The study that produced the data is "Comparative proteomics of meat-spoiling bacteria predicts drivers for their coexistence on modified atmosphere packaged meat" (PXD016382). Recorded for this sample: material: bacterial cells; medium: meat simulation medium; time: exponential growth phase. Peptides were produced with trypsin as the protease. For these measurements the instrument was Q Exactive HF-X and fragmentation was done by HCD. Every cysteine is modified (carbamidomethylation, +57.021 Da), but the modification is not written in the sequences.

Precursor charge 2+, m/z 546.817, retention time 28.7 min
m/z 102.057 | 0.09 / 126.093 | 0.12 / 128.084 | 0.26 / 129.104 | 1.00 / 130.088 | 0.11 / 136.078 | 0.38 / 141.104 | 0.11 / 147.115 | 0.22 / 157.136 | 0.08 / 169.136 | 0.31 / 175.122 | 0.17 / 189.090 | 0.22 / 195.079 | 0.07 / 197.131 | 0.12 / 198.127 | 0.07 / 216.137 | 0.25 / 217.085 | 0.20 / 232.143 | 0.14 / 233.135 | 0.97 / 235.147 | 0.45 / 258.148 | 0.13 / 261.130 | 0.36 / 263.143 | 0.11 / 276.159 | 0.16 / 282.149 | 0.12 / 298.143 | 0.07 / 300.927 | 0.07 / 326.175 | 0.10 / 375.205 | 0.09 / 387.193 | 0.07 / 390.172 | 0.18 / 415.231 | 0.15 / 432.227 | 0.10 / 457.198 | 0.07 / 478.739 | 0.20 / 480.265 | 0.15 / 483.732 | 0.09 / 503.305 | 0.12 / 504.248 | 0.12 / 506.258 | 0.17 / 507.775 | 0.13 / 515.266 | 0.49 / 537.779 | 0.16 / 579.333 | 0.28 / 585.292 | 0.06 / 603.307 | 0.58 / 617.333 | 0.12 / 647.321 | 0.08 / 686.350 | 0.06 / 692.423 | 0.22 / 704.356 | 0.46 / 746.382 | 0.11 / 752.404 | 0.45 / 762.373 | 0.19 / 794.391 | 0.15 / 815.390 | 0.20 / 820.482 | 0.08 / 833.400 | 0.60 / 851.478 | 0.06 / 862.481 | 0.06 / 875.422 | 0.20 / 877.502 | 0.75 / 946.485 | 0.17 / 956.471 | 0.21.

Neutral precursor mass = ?
M = (m/z − 1.00728) × 2 = 1091.619 Da.

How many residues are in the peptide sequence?
Residues: 10.

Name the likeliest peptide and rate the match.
{"SKGQIVAAYR": "secure"}

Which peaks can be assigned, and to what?
y8 = 877.502, imm Y = 136.078, y5 = 579.333, b2 = 216.137, y6 = 692.423, y1 = 175.122, y4 = 480.265, y9++ = 503.305, y7 = 820.482, b2-H2O = 198.127
Looks chimeric with: M(ox)LETPTEEK/2 at m/z 547.27, with y1 = 147.115, b2 = 261.130, y2 = 276.159, y4 = 506.258, y5 = 603.307, y6 = 704.356, y7 = 833.400, y8 = 946.485